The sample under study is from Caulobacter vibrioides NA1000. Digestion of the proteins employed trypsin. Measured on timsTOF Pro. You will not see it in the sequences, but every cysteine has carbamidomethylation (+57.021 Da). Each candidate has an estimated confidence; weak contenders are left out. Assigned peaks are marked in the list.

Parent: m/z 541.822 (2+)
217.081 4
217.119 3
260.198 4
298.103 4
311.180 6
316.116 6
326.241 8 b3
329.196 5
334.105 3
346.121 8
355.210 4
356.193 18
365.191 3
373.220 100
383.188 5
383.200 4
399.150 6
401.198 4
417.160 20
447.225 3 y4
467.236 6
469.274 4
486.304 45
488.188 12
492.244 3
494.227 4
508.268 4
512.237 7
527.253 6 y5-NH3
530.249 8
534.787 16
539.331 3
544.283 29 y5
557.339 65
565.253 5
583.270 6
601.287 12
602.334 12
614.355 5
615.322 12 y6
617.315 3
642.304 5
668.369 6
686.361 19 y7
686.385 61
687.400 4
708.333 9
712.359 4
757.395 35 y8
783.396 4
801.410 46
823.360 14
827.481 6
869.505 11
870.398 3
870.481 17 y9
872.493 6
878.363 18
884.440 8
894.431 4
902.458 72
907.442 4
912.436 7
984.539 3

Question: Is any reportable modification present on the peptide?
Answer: No modification to report.

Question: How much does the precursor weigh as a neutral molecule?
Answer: M = (m/z − 1.00728) × 2 = 1081.629 Da.

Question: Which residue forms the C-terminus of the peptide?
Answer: R, arginine.

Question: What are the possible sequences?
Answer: LVLAAAPSQGR, probability 99%

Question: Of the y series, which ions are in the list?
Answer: y4, y5, y6, y7, y8 and y9.